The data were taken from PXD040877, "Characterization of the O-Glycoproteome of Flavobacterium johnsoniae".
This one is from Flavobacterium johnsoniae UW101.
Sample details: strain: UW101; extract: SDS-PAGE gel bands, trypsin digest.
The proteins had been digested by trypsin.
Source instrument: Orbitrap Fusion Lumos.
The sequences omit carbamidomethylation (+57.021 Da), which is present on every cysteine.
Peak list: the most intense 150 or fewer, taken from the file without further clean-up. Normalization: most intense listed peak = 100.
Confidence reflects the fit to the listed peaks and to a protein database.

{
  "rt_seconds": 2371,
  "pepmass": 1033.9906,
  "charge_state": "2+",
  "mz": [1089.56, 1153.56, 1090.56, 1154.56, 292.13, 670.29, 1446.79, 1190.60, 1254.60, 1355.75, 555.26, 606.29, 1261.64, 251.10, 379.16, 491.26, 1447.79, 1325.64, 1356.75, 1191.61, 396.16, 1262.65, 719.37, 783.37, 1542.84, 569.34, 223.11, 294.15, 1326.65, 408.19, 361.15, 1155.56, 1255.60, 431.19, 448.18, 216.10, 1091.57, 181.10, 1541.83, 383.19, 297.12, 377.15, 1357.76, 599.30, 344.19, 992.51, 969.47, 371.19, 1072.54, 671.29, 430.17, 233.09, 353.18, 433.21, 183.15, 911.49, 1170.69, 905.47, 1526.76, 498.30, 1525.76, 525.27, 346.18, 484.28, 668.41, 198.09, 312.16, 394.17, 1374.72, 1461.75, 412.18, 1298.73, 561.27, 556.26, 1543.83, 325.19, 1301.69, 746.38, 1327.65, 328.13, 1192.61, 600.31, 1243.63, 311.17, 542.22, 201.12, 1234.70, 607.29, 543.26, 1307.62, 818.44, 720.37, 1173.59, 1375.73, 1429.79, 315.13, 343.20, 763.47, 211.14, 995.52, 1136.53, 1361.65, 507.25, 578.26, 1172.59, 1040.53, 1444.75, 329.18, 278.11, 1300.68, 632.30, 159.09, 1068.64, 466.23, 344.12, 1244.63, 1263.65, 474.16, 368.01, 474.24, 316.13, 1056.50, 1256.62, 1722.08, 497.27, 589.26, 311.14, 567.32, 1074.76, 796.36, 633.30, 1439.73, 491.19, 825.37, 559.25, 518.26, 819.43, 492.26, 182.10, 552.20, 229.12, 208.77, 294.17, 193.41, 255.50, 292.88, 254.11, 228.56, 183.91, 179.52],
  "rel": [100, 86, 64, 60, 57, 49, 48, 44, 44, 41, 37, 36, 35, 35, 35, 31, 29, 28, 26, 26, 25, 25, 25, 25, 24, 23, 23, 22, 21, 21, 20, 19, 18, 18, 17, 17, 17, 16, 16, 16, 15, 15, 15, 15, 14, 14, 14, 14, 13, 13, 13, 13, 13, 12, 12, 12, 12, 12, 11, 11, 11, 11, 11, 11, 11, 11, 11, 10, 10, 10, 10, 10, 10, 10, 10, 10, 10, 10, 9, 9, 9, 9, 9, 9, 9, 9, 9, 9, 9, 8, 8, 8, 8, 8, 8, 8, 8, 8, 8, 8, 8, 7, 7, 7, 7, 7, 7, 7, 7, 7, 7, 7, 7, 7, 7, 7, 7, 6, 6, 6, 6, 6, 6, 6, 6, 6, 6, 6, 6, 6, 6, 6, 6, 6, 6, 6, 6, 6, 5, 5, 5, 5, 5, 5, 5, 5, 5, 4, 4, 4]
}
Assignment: YSYQSLATPSSVIDFNM(ox)K
Confidence in the match: secure, 98%
Modified residues: oxidation on M17 | Backbone bonds with an ion: 12 of 17 | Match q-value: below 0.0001 | Source protein: Proline-specific endopeptidase (Fjoh_2556, A5FGU1) | Taxon: Flavobacterium johnsoniae | Observed mass: 2065.967 Da
Matched peaks: 223.11 a2, 233.09 b2-H2O, 251.10 b2, 294.15 y2, 311.17 QSL-H2O internal, 329.18 QSL internal, 344.19 y3-CH4SO, 361.15 SYQ-H2O internal, 371.19 PSSV internal, 377.15 DFN internal, 379.16 SYQ internal, 396.16 b3-H2O, 408.19 y3, 484.28 PSSVI internal, 491.26 y4-CH4SO, 542.22 b4, 555.26 y4, 556.26 y4 iso1, 599.30 PSSVID internal, 600.31 PSSVID internal iso1, 606.29 y5-CH4SO, 607.29 y5-CH4SO iso1, 670.29 y5, 671.29 y5 iso1, 719.37 y6-CH4SO, 720.37 y6-CH4SO iso1, 783.37 y6, 818.44 y7-CH4SO, 969.47 y8, 992.51 y9-CH4SO, 1056.50 y9, 1089.56 y10-CH4SO, 1090.56 y10-CH4SO iso1, 1091.57 y10-CH4SO iso2, 1136.53 y10-NH3, 1153.56 y10, 1154.56 y10 iso1, 1155.56 y10 iso2, 1190.60 y11-CH4SO, 1191.61 y11-CH4SO iso1, 1192.61 y11-CH4SO iso2, 1254.60 y11, 1255.60 y11 iso1, 1256.62 y11 iso2, 1261.64 y12-CH4SO, 1262.65 y12-CH4SO iso1, 1263.65 y12-CH4SO iso2, 1307.62 y12-H2O, 1325.64 y12, 1326.65 y12 iso1, 1327.65 y12 iso2, 1374.72 y13-CH4SO, 1375.73 y13-CH4SO iso1, 1525.76 y14, 1526.76 y14 iso1
Likely also present: EANPLWGETSTLVVAHTLK/2 at m/z 1033.55, with 315.13 b3, 412.18 b4, 498.30 y4, 525.27 b5, 569.34 y5, 668.41 y6, 1068.64 y10, 1298.73 y12, 1355.75 y13, 1541.83 y14